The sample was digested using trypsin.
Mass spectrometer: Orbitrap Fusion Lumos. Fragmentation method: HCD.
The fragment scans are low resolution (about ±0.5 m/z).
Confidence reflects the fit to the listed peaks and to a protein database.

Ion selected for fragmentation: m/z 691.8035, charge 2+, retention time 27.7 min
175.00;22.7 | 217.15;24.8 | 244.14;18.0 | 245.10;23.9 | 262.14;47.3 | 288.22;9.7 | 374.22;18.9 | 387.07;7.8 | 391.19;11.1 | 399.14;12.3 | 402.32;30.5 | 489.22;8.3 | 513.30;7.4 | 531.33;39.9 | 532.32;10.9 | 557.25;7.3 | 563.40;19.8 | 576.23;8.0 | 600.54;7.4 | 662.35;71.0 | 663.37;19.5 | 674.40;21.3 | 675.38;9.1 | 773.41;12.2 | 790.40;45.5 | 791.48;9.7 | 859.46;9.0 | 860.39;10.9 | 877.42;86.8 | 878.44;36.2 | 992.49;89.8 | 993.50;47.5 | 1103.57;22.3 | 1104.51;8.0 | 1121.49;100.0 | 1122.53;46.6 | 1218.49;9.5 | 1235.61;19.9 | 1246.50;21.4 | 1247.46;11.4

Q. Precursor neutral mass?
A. In daltons, 1381.592, from (m/z − 1.00728) × 2.

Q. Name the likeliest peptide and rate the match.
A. FNEDSQMENIR [0.99]

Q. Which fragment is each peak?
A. 175.00 -> y1+, 288.22 -> y2+, 402.32 -> y3+, 531.33 -> y4+, 662.35 -> y5+, 790.40 -> y6+, 877.42 -> y7+, 992.49 -> y8+, 1121.49 -> y9+, 1235.61 -> y10+, 262.14 -> b2+, 391.19 -> b3+, 513.30 -> y4-H2O+, 773.41 -> y6-NH3+, 859.46 -> y7-H2O+, 860.39 -> y7-NH3+, 1103.57 -> y9-H2O+, 1218.49 -> y10-NH3+, 244.14 -> b2-H2O+, 245.10 -> b2-NH3+, 374.22 -> b3-NH3+, 489.22 -> b4-NH3+, 576.23 -> b5-NH3+, 532.32 -> y4+ isotope, 663.37 -> y5+ isotope, 791.48 -> y6+ isotope, 878.44 -> y7+ isotope, 993.50 -> y8+ isotope, 1122.53 -> y9+ isotope

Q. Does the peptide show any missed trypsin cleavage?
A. The peptide contains none.

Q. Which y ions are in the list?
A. y1, y2, y3, y4, y5, y6, y7, y8, y9 and y10.

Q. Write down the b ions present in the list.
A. b2 and b3.